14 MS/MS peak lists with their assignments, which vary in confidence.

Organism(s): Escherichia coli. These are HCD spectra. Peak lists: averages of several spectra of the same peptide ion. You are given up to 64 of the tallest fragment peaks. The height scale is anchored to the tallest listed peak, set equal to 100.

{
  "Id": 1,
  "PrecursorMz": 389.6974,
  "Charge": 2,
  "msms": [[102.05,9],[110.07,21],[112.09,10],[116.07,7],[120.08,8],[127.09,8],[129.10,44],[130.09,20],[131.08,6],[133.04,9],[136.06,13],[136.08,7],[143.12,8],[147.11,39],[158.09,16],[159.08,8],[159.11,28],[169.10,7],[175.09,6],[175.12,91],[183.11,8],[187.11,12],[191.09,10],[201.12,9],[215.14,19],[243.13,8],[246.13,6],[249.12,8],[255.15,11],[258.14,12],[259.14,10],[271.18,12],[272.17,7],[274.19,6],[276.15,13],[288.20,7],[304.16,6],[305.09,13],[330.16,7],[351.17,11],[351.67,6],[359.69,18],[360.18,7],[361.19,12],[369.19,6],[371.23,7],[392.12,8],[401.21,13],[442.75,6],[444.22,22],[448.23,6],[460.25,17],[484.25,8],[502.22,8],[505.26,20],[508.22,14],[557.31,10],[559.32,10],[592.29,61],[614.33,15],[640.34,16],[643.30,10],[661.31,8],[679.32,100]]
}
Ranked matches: {"VSSGC(+57.02)IR": "99%"}
Matched peaks: 679.32: y6 | 175.12: y1 | 592.29: y5 | 159.11: a2 | 505.26: y4 | 158.09: y1-NH3 | 305.09: int(SGC(+57.02)) | 187.11: b2 | 271.18: y2-NH3 | 112.09: imm. R-NH3 | 133.04: imm. C(cam) | 661.31: y6-H2O | 392.12: int(SSGC(+57.02)) | 288.20: y2 | 169.10: b2-H2O | 448.23: y3

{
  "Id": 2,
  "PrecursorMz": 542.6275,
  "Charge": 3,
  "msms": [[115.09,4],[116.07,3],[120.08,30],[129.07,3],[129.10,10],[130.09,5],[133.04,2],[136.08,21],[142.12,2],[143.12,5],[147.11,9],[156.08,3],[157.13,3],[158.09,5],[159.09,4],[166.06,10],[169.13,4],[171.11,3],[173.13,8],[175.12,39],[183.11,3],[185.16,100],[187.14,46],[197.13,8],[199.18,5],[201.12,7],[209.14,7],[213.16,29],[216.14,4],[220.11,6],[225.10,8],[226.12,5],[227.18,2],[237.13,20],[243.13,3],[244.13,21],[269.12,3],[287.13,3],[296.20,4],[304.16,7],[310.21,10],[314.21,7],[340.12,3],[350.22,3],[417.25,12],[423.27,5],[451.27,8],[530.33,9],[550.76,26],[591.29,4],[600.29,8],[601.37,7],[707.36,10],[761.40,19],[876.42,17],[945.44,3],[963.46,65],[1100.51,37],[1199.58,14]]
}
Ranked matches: {"VLTIVHSDC(+57.02)ALLER": "99%"}
Matched peaks: 185.16: a2 | 963.46: y8 | 175.12: y1 | 1100.51: y9 | 213.16: b2 | 550.76: y9^2+ | 237.13: int(VH) | 761.40: y6 | 876.42: y7 | 1199.58: y10 | 417.25: y3 | 707.36: y12^2+ | 530.33: y4 | 600.29: y10^2+ | 225.10: int(HS) | 451.27: int(TIVH) | 314.21: b3 | 209.14: int(VH-CO) | 601.37: y5 | 304.16: y2 | 158.09: y1-NH3 | 199.18: int(LL-CO) | 296.20: b3-H2O | 591.29: y10-H2O^2+ | 350.22: int(IVH) | 340.12: int(HSD) | 287.13: y2-NH3 | 243.13: int(LE) | 945.44: y8-H2O | 227.18: int(LL) | 133.04: imm. C(cam)

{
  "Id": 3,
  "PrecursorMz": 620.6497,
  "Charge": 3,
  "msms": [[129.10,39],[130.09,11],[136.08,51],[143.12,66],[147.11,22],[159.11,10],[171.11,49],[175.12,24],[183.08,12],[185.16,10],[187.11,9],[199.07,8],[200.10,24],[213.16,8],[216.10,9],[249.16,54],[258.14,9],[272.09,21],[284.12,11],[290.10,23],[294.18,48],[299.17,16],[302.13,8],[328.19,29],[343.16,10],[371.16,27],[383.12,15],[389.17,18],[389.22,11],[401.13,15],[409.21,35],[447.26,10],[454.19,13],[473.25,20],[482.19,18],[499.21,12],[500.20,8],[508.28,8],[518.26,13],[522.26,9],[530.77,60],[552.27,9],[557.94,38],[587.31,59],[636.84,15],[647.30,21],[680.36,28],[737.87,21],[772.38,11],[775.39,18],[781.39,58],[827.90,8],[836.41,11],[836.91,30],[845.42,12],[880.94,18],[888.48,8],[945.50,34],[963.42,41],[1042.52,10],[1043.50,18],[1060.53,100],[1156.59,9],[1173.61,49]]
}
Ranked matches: {"VAQSDSVIN(+0.98)GLKEENQK": "99%"}
Matched peaks: 1060.53: y9 | 143.12: a2 | 530.77: y9^2+ | 587.31: y10^2+ | 781.39: y14^2+ | 171.11: b2 | 1173.61: y10 | 129.10: y1-H2O | 945.50: y8 | 836.91: y15-NH3^2+ | 328.19: int(VIN(+0.98)) | 680.36: y12^2+ | 200.10: int(AQ) | 290.10: int(SDS) | 147.11: y1 | 647.30: y5 | 272.09: int(SDS-H2O) | 737.87: y13^2+ | 473.25: y8^2+ | 389.17: int(SDSV) | 775.39: y6 | 1043.50: y9-NH3 | 880.94: y16^2+ | 299.17: b3 | 636.84: y11^2+ | 518.26: y4 | 845.42: y15^2+ | 389.22: y3 | 284.12: int(DSV-H2O) | 836.41: y15-H2O^2+ | 130.09: y1-NH3 | 772.38: y14-H2O^2+ | 185.16: int(VI-CO) | 159.11: int(SV-CO) | 1042.52: y9-H2O | 258.14: y2-NH3 | 187.11: int(SV) | 522.26: y9-NH3^2+ | 216.10: int(QS) | 1156.59: y10-NH3 | 213.16: int(VI) | 302.13: int(DSV) | 888.48: y7

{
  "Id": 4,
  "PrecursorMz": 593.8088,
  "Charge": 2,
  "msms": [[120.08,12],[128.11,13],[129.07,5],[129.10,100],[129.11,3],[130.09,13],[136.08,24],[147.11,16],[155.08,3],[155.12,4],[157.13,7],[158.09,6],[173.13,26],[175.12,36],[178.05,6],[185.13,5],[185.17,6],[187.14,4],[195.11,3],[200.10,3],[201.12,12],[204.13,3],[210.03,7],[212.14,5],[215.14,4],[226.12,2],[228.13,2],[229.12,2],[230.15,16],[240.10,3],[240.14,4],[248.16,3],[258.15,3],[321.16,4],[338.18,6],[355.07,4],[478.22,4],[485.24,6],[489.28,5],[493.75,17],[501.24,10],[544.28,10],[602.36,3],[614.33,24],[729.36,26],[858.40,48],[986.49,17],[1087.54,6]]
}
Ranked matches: {"VTKEDLYYR": "99%"}
Matched peaks: 858.40: y6 | 175.12: y1 | 729.36: y5 | 173.13: a2 | 136.08: imm. Y | 614.33: y4 | 986.49: y7 | 493.75: y7^2+ | 230.15: int(TK) | 201.12: b2 | 544.28: y8^2+ | 501.24: y3 | 158.09: y1-NH3 | 1087.54: y8 | 485.24: y7-NH3^2+ | 338.18: y2 | 212.14: int(TK-H2O) | 321.16: y2-NH3 | 240.14: int(KE-H2O) | 258.15: int(KE) | 129.11: imm. R | 229.12: int(DL)

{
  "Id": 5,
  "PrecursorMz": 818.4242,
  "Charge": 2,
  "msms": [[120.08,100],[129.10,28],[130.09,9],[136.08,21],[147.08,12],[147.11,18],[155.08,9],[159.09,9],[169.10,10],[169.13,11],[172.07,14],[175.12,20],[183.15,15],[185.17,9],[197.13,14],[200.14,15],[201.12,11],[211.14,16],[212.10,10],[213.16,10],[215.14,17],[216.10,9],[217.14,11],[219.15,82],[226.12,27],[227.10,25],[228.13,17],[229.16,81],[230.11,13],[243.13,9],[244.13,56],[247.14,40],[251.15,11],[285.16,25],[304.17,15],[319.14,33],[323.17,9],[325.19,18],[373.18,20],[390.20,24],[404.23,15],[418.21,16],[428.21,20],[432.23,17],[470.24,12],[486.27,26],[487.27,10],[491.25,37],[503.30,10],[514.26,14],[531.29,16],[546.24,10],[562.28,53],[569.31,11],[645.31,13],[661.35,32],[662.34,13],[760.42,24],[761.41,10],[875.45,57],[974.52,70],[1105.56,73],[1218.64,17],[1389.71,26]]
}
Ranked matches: {"VFGNLMVDVVATNEK": "99%"}
Matched peaks: 120.08: imm. F | 219.15: a2 | 1105.56: y10 | 974.52: y9 | 875.45: y8 | 562.28: y5 | 247.14: b2 | 491.25: y4 | 319.14: int(FGN) | 661.35: y6 | 129.10: y1-H2O | 1389.71: y13 | 285.16: int(GNL) | 390.20: y3 | 760.42: y7 | 147.11: y1 | 432.23: int(FGNL) | 1218.64: y11 | 228.13: int(NL) | 418.21: b4 | 531.29: b5 | 304.17: b3 | 200.14: int(NL-CO) | 514.26: b5-NH3 | 172.07: int(GN) | 645.31: b6-NH3 | 503.30: a5 | 761.41: y7 13C | 216.10: int(TN) | 130.09: y1-NH3

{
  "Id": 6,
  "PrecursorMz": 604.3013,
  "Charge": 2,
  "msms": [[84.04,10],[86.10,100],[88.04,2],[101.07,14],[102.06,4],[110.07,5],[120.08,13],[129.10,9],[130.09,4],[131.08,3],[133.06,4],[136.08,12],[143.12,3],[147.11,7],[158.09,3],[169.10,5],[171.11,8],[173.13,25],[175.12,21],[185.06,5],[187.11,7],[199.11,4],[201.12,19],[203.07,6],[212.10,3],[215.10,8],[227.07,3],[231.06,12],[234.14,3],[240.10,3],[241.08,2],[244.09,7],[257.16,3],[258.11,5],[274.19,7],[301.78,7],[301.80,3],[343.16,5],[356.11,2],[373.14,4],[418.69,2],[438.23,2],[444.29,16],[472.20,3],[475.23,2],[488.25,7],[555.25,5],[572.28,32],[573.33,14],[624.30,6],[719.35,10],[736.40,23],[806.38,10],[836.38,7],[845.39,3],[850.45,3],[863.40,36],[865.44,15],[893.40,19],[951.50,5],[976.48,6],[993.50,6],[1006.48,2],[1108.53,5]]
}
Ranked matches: {"VDQEYEGIVR": "99%"}
Matched peaks: 86.10: imm. L/I | 736.40: y6 | 175.12: y1 | 444.29: y4 | 865.44: y7 | 101.07: imm. Q | 573.33: y5 | 136.08: imm. Y | 84.04: imm. E-H2O | 171.11: int(GI) | 215.10: b2 | 187.11: a2 | 488.25: y8-H2O^2+ | 274.19: y2 | 244.09: int(DQ) | 976.48: y8-NH3 | 993.50: y8 | 343.16: b3 | 1108.53: y9 | 258.11: int(QE) | 102.06: imm. E | 373.14: int(DQE) | 143.12: int(GI-CO) | 158.09: y1-NH3 | 472.20: b4 | 257.16: y2-NH3 | 240.10: int(QE-H2O) | 88.04: imm. D

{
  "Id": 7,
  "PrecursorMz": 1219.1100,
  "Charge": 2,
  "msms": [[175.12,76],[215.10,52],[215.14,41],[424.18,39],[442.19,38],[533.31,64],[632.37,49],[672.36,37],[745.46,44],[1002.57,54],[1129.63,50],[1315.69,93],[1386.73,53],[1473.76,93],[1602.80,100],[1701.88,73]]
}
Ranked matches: {"VDVGSTLVESAGETM(+15.99)AEIVSAVTR": "90%"}
Matched peaks: 1602.80: y16-CH4SO | 1315.69: y13-CH4SO | 1473.76: y15-CH4SO | 175.12: y1 | 1701.88: y17-CH4SO | 533.31: y5 | 1386.73: y14-CH4SO | 215.10: b2 | 1129.63: y11-CH4SO | 632.37: y6 | 745.46: y7 | 672.36: b7

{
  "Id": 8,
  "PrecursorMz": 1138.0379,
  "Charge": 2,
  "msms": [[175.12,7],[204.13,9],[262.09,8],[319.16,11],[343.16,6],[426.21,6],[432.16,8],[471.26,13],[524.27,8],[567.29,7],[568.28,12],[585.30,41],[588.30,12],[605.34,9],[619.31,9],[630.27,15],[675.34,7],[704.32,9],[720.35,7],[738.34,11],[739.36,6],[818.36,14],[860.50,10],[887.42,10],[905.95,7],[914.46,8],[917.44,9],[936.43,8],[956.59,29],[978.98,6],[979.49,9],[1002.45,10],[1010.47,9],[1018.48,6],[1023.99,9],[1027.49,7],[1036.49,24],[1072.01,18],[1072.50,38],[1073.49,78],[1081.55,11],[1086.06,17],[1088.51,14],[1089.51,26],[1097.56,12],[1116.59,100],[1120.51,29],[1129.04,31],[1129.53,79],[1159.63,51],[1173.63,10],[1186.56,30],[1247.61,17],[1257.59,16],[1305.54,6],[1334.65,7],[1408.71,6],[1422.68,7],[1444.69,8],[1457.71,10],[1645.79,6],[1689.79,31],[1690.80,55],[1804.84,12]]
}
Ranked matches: {"VENKNPGN(+0.98)SSPITSESNTVDGK": "99%"}
Matched peaks: 1129.53: precursor-NH3^2+ | 1690.80: y17 | 585.30: b5 | 1129.04: precursor-H2O^2+ | 1036.49: b20^2+ | 1247.61: y12 | 1088.51: y21^2+ | 471.26: b4 | 1804.84: y18 | 568.28: b5-NH3 | 319.16: y3 | 204.13: y2 | 979.49: b19^2+ 13C | 1010.47: b10-H2O | 1023.99: y20^2+ | 936.43: y9 | 1027.49: b20-H2O^2+ | 720.35: y7 | 1334.65: y13 | 567.29: b5-H2O | 978.98: b19^2+ | 1408.71: b14-H2O | 739.36: b7 | 343.16: b3

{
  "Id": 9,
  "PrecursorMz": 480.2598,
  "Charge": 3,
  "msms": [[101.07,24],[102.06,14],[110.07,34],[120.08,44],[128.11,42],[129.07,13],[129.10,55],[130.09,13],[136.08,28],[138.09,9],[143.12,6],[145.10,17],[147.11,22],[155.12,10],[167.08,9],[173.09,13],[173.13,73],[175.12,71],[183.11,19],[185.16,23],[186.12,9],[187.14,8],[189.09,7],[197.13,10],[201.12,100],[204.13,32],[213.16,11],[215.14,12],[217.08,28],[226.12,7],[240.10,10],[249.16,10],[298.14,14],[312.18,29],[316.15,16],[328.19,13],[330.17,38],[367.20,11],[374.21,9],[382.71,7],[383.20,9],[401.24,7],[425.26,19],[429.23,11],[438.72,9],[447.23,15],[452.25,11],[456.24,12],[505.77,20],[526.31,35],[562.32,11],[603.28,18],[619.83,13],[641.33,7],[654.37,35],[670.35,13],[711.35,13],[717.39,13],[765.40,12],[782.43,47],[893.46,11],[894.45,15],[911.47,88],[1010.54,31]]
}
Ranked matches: {"VTDLVEQQTLHR": "99%"}
Matched peaks: 201.12: b2 | 911.47: y7 | 173.13: a2 | 175.12: y1 | 782.43: y6 | 330.17: int(TDL) | 526.31: y4 | 654.37: y5 | 110.07: imm. H | 1010.54: y8 | 312.18: y2 | 217.08: int(TD) | 101.07: imm. Q | 185.16: int(LV-CO) | 505.77: y8^2+ | 425.26: y3 | 183.11: b2-H2O | 316.15: b3 | 447.23: y7-H2O^2+ | 894.45: y7-NH3 | 102.06: imm. E | 298.14: b3-H2O | 619.83: y10^2+ | 670.35: y11^2+ | 328.19: int(DLV) | 765.40: y6-NH3 | 456.24: y7^2+ | 215.14: int(TL) | 562.32: y9^2+ | 429.23: b4 | 893.46: y7-H2O | 213.16: int(LV) | 197.13: int(TL-H2O) | 383.20: y6-NH3^2+ | 187.14: int(TL-CO) | 401.24: a4 | 382.71: y6-H2O^2+ | 189.09: int(TD-CO)

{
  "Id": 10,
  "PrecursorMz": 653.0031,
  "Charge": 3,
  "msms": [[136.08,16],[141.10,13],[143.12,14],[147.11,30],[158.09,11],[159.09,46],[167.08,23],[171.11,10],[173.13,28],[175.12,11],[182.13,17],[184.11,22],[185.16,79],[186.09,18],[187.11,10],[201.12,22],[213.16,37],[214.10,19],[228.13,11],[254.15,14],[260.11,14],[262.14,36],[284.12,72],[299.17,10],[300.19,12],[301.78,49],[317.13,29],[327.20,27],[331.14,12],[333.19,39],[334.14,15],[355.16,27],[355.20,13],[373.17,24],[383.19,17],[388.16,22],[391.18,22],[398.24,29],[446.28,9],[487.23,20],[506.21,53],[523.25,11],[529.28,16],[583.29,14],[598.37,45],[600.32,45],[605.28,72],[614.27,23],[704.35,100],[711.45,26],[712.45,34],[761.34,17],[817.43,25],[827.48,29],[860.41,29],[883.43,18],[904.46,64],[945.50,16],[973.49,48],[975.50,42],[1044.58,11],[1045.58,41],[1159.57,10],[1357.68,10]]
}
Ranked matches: {"VINAMAPADVASIVVDEDK": "99%"}
Matched peaks: 704.35: y6 | 185.16: a2 | 284.12: int(PAD) | 605.28: y5 | 904.46: y8 | 506.21: y4 | 600.32: b6 | 975.50: y9 | 213.16: b2 | 262.14: y2 | 147.11: y1 | 398.24: b4 | 317.13: int(NAM) | 173.13: int(SI-CO) | 355.16: int(APAD) | 327.20: b3 | 817.43: y7 | 373.17: y3-H2O | 388.16: int(NAMA) | 391.18: y3 | 201.12: int(SI) | 883.43: b9 | 186.09: int(NA) | 383.19: int(PADV) | 529.28: b5 | 583.29: b6-NH3 | 143.12: int(VA-CO) | 300.19: int(SIV) | 158.09: int(NA-CO) | 228.13: int(IN) | 171.11: int(VA) | 299.17: int(INA) | 1357.68: y13

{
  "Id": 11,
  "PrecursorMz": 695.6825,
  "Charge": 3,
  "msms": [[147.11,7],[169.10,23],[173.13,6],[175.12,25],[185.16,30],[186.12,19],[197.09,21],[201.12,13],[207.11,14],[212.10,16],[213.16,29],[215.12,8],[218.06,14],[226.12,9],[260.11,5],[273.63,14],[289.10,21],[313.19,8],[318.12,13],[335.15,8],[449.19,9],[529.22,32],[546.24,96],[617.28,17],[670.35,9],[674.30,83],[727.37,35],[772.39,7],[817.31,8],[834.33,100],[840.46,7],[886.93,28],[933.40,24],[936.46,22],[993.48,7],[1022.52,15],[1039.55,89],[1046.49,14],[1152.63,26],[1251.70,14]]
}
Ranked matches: {"VNVGGDRLLDIVC(+57.02)GAPNC(+57.02)R": "99%"}
Matched peaks: 834.33: y7 | 546.24: y4 | 1039.55: b10 | 674.30: y6 | 529.22: y4-NH3 | 185.16: int(IV-CO) | 213.16: int(IV) | 886.93: y16^2+ | 1152.63: b11 | 175.12: y1 | 933.40: y8 | 169.10: int(AP) | 936.46: y17^2+ | 197.09: b2-NH3 | 289.10: int(C(+57.02)GA) | 186.12: a2 | 617.28: y5 | 212.10: int(PN) | 1022.52: b10-NH3 | 1046.49: y9 | 218.06: int(C(+57.02)G) | 273.63: y4^2+ | 1251.70: b12 | 318.12: y2-NH3 | 449.19: y3 | 226.12: int(GAP) | 313.19: b3 | 335.15: y2 | 817.31: y7-NH3 | 772.39: y13^2+ | 993.48: y18^2+ | 260.11: int(VC(+57.02))

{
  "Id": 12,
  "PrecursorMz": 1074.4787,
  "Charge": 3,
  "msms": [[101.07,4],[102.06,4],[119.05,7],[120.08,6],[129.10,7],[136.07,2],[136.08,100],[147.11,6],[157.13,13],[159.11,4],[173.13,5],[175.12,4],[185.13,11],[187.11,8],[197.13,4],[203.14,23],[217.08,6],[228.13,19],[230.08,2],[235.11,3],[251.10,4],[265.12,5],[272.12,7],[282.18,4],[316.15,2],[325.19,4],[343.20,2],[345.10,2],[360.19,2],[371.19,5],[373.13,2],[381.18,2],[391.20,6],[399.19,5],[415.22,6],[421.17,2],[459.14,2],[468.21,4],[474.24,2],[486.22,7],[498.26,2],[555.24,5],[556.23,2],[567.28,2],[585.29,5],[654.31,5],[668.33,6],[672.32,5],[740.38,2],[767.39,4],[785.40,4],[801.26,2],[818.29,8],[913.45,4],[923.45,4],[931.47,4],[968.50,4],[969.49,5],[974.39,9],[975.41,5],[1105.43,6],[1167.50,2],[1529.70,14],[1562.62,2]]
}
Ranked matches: {"VSIDTSSLQYENDDLMRPDFNNDDYAIA": "60%"}
Matched peaks: 136.08: imm. Y | 203.14: y2 | 185.13: y2-H2O | 187.11: b2 | 415.22: b4 | 120.08: imm. F | 217.08: int(DT) | 975.41: b17-H2O^2+ | 672.32: b7-H2O | 585.29: b6-H2O | 785.40: b8-H2O | 282.18: b3-H2O | 101.07: imm. Q | 931.47: b9 | 913.45: b9-H2O | 102.06: imm. E | 159.11: a2 | 235.11: int(YA) | 316.15: int(SID) | 459.14: int(NNDD) | 230.08: int(ND) | 421.17: int(QYE) | 498.26: b5-H2O | 345.10: int(NDD)

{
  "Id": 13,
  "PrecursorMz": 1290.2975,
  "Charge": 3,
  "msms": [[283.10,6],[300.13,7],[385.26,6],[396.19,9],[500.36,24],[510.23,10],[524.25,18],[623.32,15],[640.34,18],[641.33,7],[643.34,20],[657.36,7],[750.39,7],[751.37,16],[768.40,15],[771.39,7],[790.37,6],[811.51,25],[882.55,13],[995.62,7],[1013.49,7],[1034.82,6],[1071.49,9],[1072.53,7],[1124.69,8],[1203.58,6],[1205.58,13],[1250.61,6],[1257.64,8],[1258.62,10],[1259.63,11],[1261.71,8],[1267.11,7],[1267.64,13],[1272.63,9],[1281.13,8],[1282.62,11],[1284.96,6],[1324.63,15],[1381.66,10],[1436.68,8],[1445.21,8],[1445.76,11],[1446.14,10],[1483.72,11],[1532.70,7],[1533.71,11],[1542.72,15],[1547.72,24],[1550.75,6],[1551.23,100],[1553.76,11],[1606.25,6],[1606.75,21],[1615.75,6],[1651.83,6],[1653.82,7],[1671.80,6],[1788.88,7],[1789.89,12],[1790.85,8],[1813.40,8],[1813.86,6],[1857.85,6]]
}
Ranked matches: {"VQQGNLQPDQIDEEMLNQHVC(+57.02)MHELAPVDLVIR": "90%"}
Matched peaks: 1551.23: y26^2+ | 811.51: y7 | 500.36: y4 | 1606.75: y27-NH3^2+ | 640.34: b6 | 751.37: b7-NH3 | 623.32: b6-NH3 | 768.40: b7 | 1324.63: y22^2+ | 1542.72: y26-NH3^2+ | 882.55: y8 | 1789.89: y15 13C | 510.23: b5-NH3 | 1258.62: y21-NH3^2+ | 396.19: b4-NH3 | 1445.21: y24^2+ | 1436.68: y24-NH3^2+ | 1261.71: y11 | 1124.69: y10 | 1267.11: y21^2+ | 750.39: b7-H2O | 1072.53: y18^2+ | 1788.88: y15 | 300.13: int(QGN) | 995.62: y9 | 1651.83: y14 | 1671.80: y28^2+ | 1606.25: y27-H2O^2+ | 1203.58: b11-H2O

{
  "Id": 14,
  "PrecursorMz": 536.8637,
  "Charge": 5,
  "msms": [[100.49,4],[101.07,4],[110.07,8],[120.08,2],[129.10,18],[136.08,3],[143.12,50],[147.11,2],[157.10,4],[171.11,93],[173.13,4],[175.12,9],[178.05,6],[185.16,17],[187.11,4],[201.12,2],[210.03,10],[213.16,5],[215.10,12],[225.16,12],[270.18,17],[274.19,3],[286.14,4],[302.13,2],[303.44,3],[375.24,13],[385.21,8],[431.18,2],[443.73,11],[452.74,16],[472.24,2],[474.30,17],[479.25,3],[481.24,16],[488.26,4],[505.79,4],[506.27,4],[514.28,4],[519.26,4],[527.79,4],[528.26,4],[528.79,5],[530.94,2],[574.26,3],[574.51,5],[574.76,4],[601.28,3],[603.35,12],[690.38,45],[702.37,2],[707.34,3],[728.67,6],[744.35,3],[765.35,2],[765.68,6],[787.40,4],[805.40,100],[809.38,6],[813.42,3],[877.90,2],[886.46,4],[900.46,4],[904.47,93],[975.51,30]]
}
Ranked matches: {"VIGVQSENVHGM(+15.99)AASFHSGEITTHR": "90%"}
Matched peaks: 185.16: a2 | 270.18: b3 | 175.12: y1 | 110.07: imm. H | 809.38: y15^2+ | 728.67: y20^3+ | 213.16: b2 | 900.46: y8 | 514.28: y4 | 101.07: imm. Q | 519.26: y9^2+ | 813.42: y7 | 120.08: imm. F | 877.90: y16^2+